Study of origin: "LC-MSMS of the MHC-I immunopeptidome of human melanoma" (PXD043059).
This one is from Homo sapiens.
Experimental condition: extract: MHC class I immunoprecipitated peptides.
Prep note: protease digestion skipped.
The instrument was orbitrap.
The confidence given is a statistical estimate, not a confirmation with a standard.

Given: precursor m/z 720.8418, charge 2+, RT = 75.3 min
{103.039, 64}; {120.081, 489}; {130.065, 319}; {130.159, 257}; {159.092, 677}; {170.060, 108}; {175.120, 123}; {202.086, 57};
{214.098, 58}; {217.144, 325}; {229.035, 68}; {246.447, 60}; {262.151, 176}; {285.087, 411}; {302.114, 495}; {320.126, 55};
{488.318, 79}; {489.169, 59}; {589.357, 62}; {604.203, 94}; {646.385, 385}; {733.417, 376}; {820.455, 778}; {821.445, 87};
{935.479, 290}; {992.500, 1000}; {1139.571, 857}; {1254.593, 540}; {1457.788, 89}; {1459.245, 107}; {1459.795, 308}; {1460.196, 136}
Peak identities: 175.12 [y1], 262.15 [y2], 488.32 [y4], 589.36 [y5], 646.39 [y6], 733.42 [y7], 820.46 [y8], 935.48 [y9], 992.50 [y10], 1139.57 [y11], 1254.59 [y12], 302.11 [b2], 320.13 [internal DFG], 120.08 [imm. F], 159.09 [imm. W]
Top candidate: WDFGDSSGTLISR (confidence 99%)
Mods: none; Molecular formula: C63H93N17O22; Calculated monoisotopic mass: 1439.6681 Da; Backbone bonds with an ion: 11 of 12; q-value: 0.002; Taxon: Homo sapiens; Residues the ladder does not order: none